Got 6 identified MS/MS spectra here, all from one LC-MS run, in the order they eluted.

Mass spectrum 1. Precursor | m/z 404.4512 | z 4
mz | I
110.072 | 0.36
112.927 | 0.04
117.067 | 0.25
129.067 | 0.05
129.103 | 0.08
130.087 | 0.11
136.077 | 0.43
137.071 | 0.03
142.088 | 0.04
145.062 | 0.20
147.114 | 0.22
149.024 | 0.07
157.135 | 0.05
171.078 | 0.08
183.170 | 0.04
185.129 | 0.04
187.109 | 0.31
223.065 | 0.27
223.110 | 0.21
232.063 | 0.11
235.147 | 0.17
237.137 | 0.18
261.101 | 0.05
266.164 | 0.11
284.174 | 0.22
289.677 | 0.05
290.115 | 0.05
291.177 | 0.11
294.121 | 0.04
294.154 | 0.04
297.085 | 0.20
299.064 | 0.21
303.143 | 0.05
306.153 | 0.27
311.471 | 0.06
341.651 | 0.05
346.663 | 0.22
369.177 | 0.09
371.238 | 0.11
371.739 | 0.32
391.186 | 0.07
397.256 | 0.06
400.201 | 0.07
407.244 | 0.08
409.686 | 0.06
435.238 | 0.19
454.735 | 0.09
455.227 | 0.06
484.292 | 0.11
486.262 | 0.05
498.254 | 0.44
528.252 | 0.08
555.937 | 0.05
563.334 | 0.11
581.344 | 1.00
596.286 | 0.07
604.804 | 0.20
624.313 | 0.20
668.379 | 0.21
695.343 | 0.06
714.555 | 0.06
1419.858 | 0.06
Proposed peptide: GSYVHGAM(ox)QSPSLHK (very high)
Monoisotopic mass: 1613.7620 Da; Precursor mass error: +8.4 ppm; Protein: Elongation factor Ts, mitochondrial (TSFM, P43897); Precursor neutral mass: 1613.776 Da
Peak identities:
- y5, 581.344
- immonium Y, 136.077
- immonium H, 110.072
- a2, 117.067
- y2, 284.174
- y1, 147.114
- y6, 668.379
- b2, 145.062
- y11 2+, 604.804
- internal PSLH, 435.238
- internal VH, 237.137
- y5 2+, 291.177
- y5-H2O, 563.334
- y4, 484.292
- y1-NH3, 130.087
- y2-H2O, 266.164
- y1-H2O, 129.103
- internal YVH, 400.201
- y11-NH3 2+, 596.286
- y3, 397.256
- internal GA, 129.067
- b3-H2O, 290.115

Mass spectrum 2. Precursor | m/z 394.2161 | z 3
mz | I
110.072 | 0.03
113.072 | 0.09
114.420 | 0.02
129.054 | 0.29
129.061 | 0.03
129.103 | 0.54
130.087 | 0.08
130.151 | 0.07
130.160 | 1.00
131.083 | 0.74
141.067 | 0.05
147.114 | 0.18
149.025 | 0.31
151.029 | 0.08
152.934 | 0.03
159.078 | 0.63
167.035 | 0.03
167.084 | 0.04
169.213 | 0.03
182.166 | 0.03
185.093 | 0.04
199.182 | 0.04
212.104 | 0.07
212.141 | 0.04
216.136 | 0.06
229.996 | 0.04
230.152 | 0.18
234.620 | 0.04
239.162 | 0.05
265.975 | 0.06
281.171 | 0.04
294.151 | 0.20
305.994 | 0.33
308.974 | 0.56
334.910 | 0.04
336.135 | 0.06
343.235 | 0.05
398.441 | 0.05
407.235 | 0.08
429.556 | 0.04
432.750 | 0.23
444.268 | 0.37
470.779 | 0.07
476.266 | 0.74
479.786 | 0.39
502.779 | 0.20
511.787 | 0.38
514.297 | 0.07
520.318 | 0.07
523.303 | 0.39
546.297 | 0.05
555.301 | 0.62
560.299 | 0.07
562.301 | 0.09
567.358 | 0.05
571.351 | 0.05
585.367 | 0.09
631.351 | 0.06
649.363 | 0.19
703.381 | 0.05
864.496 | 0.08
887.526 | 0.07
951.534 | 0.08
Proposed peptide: ASASSKELLM(ox)K (very high)
Monoisotopic mass: 1179.6169 Da; Precursor mass error: +8.1 ppm; Protein: Elongation factor Ts, mitochondrial (TSFM, P43897); Precursor neutral mass: 1179.626 Da
Peak identities:
- y8 2+, 476.266
- a2, 131.083
- b2, 159.078
- y10 2+, 555.301
- y1-H2O, 129.103
- y9-CH4SO 2+, 479.786
- y10-CH4SO 2+, 523.303
- y9 2+, 511.787
- y8-CH4SO 2+, 444.268
- y7 2+, 432.750
- y2, 294.151
- y9-H2O 2+, 502.779
- y5, 649.363
- y1, 147.114
- y2-CH4SO, 230.152
- y5-CH4SO, 585.367
- y1-NH3, 130.087
- y3, 407.235
- y8, 951.534
- y7, 864.496
- b3-H2O, 212.104
- y4, 520.318
- y8-CH4SO, 887.526
- y5-H2O, 631.351
- internal SK, 216.136
- y3-CH4SO, 343.235
- y10-H2O 2+, 546.297
- b2-H2O, 141.067

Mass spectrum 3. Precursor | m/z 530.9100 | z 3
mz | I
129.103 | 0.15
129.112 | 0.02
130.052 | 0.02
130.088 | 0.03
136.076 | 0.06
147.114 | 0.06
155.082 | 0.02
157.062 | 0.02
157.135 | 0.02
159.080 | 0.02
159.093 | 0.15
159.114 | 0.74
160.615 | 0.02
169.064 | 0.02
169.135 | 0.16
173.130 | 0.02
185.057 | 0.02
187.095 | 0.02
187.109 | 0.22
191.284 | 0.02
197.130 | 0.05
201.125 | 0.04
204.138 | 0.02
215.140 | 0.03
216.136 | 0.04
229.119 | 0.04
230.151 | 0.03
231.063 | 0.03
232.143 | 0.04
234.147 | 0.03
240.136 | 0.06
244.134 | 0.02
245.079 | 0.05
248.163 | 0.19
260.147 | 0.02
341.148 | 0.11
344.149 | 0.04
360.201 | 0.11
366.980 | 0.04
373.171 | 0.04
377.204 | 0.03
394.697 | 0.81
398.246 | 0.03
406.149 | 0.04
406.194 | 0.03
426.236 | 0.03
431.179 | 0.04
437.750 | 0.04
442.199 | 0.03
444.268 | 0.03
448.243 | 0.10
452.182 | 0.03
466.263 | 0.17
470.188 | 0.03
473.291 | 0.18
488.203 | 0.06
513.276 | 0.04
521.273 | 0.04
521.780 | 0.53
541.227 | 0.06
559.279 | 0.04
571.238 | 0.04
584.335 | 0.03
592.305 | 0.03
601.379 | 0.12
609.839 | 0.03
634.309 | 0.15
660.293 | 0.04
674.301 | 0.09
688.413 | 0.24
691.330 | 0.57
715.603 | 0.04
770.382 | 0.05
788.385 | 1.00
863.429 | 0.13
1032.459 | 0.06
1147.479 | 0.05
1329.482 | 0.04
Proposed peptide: SVGSLDDEPGGEAETK (high)
Monoisotopic mass: 1589.7057 Da; Precursor mass error: +1.6 ppm; Protein: Elongation factor Ts, mitochondrial (TSFM, P43897); Precursor neutral mass: 1589.708 Da
Peak identities:
- y8, 788.385
- y8 2+, 394.697
- a2, 159.114
- y7, 691.330
- b2, 187.109
- y2, 248.163
- y1-H2O, 129.103
- y6, 634.309
- internal EPGG, 341.148
- y4, 448.243
- b7, 674.301
- y10, 1032.459
- internal PGGEAE, 541.227
- y1, 147.114
- internal DE, 245.079
- y11, 1147.479
- y8-H2O, 770.382
- internal LDD, 344.149
- b6, 559.279
- internal SL, 201.125
- internal LD, 229.119
- a3, 216.136
- internal SLDD, 431.179
- y1-NH3, 130.088
- b5-H2O, 426.236
- internal DD, 231.063
- y2-H2O, 230.151
- y3, 377.204
- internal PG, 155.082
- b3, 244.134
- internal SL-CO, 173.130

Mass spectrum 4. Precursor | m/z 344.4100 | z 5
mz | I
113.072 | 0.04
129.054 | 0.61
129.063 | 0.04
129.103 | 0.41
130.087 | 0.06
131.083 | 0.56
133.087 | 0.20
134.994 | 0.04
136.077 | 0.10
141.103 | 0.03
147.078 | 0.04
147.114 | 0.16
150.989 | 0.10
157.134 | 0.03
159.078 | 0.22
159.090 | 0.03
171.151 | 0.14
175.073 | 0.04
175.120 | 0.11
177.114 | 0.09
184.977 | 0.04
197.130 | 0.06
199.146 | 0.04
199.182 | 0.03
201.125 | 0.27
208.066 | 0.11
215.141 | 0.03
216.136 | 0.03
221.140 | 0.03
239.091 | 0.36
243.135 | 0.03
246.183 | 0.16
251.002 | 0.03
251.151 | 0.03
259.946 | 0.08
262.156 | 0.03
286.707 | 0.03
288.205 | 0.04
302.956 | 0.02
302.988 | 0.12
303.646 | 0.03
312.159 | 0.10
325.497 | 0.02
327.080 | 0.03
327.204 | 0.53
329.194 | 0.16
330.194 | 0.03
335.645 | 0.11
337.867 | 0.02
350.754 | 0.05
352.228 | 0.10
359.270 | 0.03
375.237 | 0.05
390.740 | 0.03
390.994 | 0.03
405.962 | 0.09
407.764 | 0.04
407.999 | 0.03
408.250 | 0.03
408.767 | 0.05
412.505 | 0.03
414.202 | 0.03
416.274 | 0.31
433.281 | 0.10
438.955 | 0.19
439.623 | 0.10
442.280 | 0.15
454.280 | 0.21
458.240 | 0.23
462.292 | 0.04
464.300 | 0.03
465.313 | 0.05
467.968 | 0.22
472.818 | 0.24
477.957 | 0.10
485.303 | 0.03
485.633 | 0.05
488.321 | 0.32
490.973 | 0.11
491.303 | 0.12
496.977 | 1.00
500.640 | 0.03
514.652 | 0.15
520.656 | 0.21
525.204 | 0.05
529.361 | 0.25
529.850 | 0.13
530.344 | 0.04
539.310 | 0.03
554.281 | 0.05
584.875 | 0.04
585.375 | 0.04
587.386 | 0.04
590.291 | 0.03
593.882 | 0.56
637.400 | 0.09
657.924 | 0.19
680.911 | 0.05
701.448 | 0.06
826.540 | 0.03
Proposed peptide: ASASSKELLMKLRRK (very high)
Monoisotopic mass: 1717.0033 Da; Precursor mass error: +6.0 ppm; Protein: Elongation factor Ts, mitochondrial (TSFM, P43897); Precursor neutral mass: 1717.014 Da
Peak identities:
- y12 3+, 496.977
- a2, 131.083
- y9 2+, 593.882
- y1-H2O, 129.103
- y6 2+, 416.274
- y8 2+, 529.361
- y7 2+, 472.818
- b2, 159.078
- y11 3+, 467.968
- y13 3+, 520.656
- y10 2+, 657.924
- y10 3+, 438.955
- y1, 147.114
- y1-NH3, 130.087
- y11 2+, 701.448
- y5 2+, 350.754
- y9-NH3 2+, 585.375
- y6-NH3 2+, 407.764
- y9-H2O 2+, 584.875
- y4 2+, 286.707
- y7-NH3 2+, 464.300

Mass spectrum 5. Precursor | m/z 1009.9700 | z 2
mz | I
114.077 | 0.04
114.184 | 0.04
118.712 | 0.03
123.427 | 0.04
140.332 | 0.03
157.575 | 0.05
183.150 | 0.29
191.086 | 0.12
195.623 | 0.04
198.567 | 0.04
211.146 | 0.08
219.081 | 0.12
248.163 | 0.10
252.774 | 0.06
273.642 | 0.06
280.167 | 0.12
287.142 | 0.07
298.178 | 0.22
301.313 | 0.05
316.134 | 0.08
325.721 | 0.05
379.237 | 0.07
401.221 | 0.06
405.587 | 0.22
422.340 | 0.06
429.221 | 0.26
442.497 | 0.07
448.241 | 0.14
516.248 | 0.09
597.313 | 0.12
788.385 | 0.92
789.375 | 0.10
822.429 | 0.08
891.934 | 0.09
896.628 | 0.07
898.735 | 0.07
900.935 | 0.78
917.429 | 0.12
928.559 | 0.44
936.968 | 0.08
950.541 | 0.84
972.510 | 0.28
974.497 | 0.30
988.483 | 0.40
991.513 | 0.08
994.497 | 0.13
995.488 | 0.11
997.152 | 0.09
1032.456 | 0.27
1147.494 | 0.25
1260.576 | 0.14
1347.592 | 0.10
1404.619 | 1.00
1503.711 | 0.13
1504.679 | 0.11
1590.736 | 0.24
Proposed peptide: M(ox)APLSVGSLDDEPGGEAETK (very high)
Monoisotopic mass: 2017.9150 Da; Precursor mass error: +5.2 ppm; Protein: Elongation factor Ts, mitochondrial (TSFM, P43897); Precursor neutral mass: 2017.925 Da
Peak identities:
- y14, 1404.619
- y8, 788.385
- y18 2+, 900.935
- internal PL-CO, 183.150
- y10, 1032.456
- b4, 429.221
- y11, 1147.494
- y16, 1590.736
- internal PLS, 298.178
- y12, 1260.576
- y4, 448.241
- y15, 1503.711
- internal PLS-H2O, 280.167
- y9, 917.429
- a2, 191.086
- b6-H2O, 597.313
- b2, 219.081
- y13, 1347.592
- y2, 248.163
- b5, 516.248
- y18-H2O 2+, 891.934
- b3, 316.134
- internal PL, 211.146

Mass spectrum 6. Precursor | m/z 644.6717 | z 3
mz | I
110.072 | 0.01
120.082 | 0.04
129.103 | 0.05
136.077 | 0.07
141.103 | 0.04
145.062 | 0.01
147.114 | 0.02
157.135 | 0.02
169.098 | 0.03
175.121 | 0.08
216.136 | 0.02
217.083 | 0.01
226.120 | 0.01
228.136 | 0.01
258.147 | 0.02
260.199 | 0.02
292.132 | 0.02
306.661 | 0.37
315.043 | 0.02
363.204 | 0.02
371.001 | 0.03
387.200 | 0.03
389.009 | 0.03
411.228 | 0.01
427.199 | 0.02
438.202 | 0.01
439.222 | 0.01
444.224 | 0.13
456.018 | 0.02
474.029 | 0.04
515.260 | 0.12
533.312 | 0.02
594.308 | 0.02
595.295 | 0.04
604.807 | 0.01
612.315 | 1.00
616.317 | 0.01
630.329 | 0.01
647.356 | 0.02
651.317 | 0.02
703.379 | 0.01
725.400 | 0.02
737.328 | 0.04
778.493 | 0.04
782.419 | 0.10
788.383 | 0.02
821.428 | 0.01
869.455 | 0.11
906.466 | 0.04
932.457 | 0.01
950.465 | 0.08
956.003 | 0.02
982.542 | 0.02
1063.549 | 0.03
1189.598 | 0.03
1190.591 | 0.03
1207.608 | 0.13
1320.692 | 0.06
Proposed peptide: SKGFLNSSELSGLPAGPDR (very high)
Monoisotopic mass: 1930.9749 Da; Precursor mass error: +9.5 ppm; Protein: Elongation factor Ts, mitochondrial (TSFM, P43897); Precursor neutral mass: 1930.993 Da
Peak identities:
- y6, 612.315
- y6 2+, 306.661
- y4, 444.224
- b12, 1207.608
- y5, 515.260
- y9, 869.455
- y8, 782.419
- b9, 950.465
- y1, 175.121
- b13, 1320.692
- immonium F, 120.082
- internal PA-CO, 141.103
- b12-H2O isotope, 1190.591
- internal PA, 169.098
- b10, 1063.549
- b12-H2O, 1189.598
- y3, 387.200
- y10, 982.542
- b6, 647.356
- y7, 725.400
- b2, 216.136
- b5, 533.312
- y4-NH3, 427.199
- internal LSG, 258.147
- y6-H2O, 594.308
- y7 2+, 363.204
- b6-NH3, 630.329
- internal LN, 228.136
- internal PAG, 226.120
- b8, 821.428
- internal PAGPD, 438.202
- internal SE, 217.083
- internal SG, 145.062
- b9-H2O, 932.457

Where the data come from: The sample material stems from Homo sapiens. Fragmentation = HCD.